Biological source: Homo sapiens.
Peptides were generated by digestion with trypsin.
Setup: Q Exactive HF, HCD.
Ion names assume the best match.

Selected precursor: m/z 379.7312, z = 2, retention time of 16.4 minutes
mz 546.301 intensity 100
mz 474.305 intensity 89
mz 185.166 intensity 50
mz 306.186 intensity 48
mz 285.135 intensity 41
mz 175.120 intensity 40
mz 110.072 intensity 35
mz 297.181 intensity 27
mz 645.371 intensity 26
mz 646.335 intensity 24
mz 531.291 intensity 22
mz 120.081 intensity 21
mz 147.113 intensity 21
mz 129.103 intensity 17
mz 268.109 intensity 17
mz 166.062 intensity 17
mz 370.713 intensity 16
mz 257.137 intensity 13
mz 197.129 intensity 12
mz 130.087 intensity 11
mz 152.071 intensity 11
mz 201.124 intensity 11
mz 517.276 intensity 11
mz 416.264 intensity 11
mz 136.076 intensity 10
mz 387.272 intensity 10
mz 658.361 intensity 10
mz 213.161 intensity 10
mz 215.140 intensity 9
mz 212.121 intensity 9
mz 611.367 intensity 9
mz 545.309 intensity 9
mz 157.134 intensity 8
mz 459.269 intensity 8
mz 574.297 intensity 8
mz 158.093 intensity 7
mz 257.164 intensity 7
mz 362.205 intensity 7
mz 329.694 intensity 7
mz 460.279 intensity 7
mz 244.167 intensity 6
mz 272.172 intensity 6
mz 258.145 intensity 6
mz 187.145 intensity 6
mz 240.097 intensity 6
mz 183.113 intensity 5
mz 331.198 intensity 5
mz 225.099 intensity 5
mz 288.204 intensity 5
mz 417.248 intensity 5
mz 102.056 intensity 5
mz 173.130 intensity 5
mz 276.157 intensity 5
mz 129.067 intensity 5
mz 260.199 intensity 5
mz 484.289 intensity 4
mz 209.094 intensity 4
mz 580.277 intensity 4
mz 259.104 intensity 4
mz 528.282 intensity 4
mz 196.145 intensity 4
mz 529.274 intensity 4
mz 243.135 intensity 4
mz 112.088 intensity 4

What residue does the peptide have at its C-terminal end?
That is arginine (R).

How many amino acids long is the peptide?
Number of residues: 7.

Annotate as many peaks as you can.
175.120 -> y(1) +R; 288.204 -> y(2) +L; 459.269 -> y(4) +GN; 546.301 -> y(5) +S; 645.371 -> y(6) +V; 213.161 -> b(2) +IV; 158.093 -> y(1)-NH3; 529.274 -> y(5)-NH3; 185.166 -> a(2); 259.104 -> SGN internal; 112.088 -> imm(R-NH3)

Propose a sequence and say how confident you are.
IVSGNLR
P(correct): 90%
Runners-up: IVSGNIR, 5%

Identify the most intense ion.
m/z 546.301 is identified as y(5), representing the last 5 residues (SGNLR), charge 1+.